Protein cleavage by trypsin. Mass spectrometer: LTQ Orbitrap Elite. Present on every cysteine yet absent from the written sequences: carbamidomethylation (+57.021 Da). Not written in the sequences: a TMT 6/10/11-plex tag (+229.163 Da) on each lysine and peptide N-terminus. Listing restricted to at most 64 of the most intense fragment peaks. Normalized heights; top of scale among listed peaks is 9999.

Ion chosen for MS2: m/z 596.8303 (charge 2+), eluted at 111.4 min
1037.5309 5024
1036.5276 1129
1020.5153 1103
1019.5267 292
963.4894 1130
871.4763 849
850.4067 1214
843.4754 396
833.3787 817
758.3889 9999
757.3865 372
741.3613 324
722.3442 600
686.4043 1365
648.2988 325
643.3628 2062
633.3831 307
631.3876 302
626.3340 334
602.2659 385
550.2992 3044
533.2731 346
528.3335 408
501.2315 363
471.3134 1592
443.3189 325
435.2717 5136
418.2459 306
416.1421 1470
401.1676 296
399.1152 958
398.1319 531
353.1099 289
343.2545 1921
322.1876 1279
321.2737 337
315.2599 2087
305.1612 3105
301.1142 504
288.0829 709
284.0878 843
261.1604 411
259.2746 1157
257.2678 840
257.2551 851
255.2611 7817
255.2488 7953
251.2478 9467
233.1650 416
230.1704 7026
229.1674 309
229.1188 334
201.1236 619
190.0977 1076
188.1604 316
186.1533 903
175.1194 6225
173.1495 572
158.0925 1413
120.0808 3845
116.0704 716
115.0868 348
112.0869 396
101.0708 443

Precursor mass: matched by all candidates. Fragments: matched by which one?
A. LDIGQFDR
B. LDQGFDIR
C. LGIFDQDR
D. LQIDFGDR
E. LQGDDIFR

Answer: E

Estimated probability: 99%
Ions assigned: 758.3889 = b5, 230.1704 = intact tag, 175.1194 = y1, 435.2717 = y3, 120.0808 = imm(F), 305.1612 = y2-NH3, 550.2992 = y4, 315.2599 = a1, 643.3628 = b4, 343.2545 = b1, 471.3134 = b2, 416.1421 = internal QGDD, 158.0925 = y1-NH3, 322.1876 = y2, 850.4067 = y7, 871.4763 = b6, 833.3787 = y7-NH3, 288.0829 = internal GDD, 201.1236 = internal DI-CO, 722.3442 = y6, 301.1142 = internal QGD, 101.0708 = imm(Q), 233.1650 = internal IF-CO, 261.1604 = internal IF, 528.3335 = b3, 112.0869 = imm(R-NH3), 843.4754 = a6, 533.2731 = y4-NH3, 229.1188 = internal DI, 626.3340 = b4-NH3, 443.3189 = a2, 648.2988 = y5-NH3, 741.3613 = b5-NH3, 418.2459 = y3-NH3, 401.1676 = internal GDDI